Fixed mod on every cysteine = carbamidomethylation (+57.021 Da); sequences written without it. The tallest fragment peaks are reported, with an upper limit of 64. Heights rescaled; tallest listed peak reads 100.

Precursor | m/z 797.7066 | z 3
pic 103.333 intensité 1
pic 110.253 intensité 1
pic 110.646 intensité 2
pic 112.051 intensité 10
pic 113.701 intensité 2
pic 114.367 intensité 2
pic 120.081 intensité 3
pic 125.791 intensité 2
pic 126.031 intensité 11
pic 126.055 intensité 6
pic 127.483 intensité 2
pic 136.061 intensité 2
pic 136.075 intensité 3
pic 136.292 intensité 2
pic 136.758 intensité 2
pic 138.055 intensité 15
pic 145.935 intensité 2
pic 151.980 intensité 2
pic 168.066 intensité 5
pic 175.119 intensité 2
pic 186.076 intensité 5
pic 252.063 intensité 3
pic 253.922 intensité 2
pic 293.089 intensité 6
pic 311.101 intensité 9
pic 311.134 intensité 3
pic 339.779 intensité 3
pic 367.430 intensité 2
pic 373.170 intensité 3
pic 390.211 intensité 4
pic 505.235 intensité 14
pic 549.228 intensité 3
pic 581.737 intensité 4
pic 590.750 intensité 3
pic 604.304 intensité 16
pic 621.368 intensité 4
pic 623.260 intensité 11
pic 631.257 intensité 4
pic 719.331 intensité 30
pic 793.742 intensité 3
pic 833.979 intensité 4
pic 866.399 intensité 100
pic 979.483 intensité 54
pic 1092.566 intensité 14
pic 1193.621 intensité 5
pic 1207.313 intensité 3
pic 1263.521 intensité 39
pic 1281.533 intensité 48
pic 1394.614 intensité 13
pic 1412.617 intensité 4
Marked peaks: 120.08 [Imm-F]; 175.12 [y1+]; 311.13 [b3-H2O+]; 390.21 [y3+]; 505.24 [y4+]; 549.23 [b11++]; 590.75 [b12-H2O++]; 604.30 [y5+]; 719.33 [y6+]; 866.40 [y7+]; 979.48 [y8+]; 1092.57 [y9+]; 1193.62 [y10+]; 1281.53 [b13-H2O+]; 1394.61 [b14-H2O+]; 1412.62 [b14+]
Candidate sequences:
1. EAQASHDPSSSTTLIFDVDQSR	fairly confident, 90%
Formula: C99H155N29O40 | Precursor mass error: -0.3 ppm | Observed mass: 2390.098 Da

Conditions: In terms of species, the sample is from Exaiptasia diaphana. Experimental condition: material: whole anemones; extract: TiO2 phosphopeptide enrichment after high pH fractionation. The protease used was trypsin. Note that fragments of known charge are reported as if singly charged.